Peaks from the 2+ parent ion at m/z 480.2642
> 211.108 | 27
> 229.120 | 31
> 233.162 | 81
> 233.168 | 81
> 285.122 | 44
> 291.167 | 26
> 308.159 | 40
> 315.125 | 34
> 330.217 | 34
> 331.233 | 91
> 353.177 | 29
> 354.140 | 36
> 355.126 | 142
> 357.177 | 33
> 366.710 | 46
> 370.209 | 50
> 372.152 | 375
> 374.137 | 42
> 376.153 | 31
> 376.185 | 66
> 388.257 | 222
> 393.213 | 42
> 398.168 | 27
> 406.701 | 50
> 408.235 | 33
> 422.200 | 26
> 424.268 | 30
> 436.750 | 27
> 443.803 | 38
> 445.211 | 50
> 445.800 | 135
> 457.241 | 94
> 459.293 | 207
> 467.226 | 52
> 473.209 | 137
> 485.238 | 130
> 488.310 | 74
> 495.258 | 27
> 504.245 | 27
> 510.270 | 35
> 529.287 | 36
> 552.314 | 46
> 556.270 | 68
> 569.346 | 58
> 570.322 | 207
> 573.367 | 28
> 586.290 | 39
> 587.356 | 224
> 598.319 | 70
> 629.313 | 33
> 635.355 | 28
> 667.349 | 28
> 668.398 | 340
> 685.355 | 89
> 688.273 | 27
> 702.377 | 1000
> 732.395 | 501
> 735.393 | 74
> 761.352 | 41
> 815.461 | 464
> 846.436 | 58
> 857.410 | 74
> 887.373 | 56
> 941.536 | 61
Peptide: LNPM[Oxidation]EVIK
Conf.: good, 90%
Other candidates: n/a
PTMs: oxidation on M4
Precursor error: -2.0 ppm
Bond coverage: 4 of 7
Source protein: 2,3,4,5-tetrahydropyridine-2,6-dicarboxylate N-succinyltransferase (dapD, Q576T5)
Neutral mass: 958.514 Da
Assignments:
488.310: y4
635.355: y5
732.395: y6
846.436: y7
668.398: y6-CH4SO
211.108: b2-NH3
308.159: b3-NH3

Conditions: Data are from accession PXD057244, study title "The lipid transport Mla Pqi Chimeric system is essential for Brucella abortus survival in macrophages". Material from Brucella abortus was analysed. Sample conditions: material: cell lysate; extract: Strep-tag affinity pull-down of MpcA (MagStrep XT beads). The proteins had been digested by trypsin. MS/MS acquired on timsTOF Pro.